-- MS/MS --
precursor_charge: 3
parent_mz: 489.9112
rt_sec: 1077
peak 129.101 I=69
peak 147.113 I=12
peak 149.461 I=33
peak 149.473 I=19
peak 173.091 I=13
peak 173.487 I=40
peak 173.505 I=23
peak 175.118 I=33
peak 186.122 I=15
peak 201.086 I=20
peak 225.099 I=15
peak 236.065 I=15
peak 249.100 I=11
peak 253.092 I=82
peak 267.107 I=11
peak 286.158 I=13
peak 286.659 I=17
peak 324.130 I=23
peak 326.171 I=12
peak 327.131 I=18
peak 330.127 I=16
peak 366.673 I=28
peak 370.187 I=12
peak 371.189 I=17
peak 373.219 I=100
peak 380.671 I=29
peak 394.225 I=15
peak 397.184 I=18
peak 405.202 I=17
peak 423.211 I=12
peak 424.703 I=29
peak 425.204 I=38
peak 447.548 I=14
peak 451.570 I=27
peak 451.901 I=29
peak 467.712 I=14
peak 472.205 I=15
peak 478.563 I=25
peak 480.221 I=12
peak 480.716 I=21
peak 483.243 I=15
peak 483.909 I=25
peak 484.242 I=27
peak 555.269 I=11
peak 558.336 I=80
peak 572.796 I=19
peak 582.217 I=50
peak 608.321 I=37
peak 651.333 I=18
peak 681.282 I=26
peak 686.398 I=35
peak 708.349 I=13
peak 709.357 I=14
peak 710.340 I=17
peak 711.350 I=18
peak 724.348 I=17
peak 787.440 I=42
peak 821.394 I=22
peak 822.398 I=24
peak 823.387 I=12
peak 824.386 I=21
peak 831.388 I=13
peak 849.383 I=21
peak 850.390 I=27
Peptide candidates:
#1 DHAEEVTQGKPTR	99%
Modifications: none; Calculated monoisotopic mass: 1466.7114 Da; Mass error: +0.3 ppm; Matched intensity: 43%; Bond coverage: 9 of 12; From protein: Mediator of DNA damage checkpoint protein 1 (Mdc1, Q5PSV9); Protein's organism: Mus musculus; Order not shown by the fragments: G9-K10, P11-T12
Annotated peaks: 175.118: y1, 225.099: a2, 253.092: b2, 324.130: b3, 330.127: internal AEE, 373.219: y3, 394.225: y7 2+, 451.570: y12 3+, 451.901: y12 3+ iso1, 483.909: precursor-H2O 3+, 484.242: precursor-H2O 3+ iso1, 558.336: y5, 572.796: y10 2+, 582.217: b5, 608.321: y11 2+, 681.282: b6, 686.398: y6, 787.440: y7

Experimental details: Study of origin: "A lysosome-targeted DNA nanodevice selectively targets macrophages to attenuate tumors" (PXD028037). The sample comes from Mus musculus. The protein sample was treated with trypsin for digestion. Acquired on Orbitrap Fusion Lumos with HCD.